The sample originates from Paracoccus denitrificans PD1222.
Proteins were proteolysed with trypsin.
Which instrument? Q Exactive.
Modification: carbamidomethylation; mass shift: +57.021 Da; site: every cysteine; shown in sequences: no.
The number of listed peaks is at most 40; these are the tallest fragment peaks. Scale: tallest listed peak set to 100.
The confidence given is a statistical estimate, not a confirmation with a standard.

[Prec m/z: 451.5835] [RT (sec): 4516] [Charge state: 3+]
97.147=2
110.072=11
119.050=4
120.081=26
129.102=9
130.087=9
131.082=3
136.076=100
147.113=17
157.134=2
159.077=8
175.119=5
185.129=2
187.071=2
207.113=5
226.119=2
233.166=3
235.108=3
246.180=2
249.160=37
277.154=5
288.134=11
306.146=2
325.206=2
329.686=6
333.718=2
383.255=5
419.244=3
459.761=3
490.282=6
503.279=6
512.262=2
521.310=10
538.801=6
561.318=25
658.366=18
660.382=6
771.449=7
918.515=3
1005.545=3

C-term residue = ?
It is lysine (K).

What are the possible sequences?
- YLASFIHAGFVK (99%)

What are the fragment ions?
ion	m/z
y1	147.113
y2	246.180
y5	521.310
y6	658.366
y6^2	329.686
y7	771.449
y8	918.515
y8^2	459.761
y9	1005.545
y9^2	503.279
y10^2	538.801
b2	277.154
y1-18	129.102
y1-17	130.087
a2	249.160
int(AS-28)	131.082
int(LA-28)	157.134
int(AS)	159.077
int(LA)	185.129
int(SF-28)	207.113
int(SF)	235.108
int(ASF-18)	288.134
int(ASF)	306.146
immonium H	110.072
immonium F	120.081
immonium Y	136.076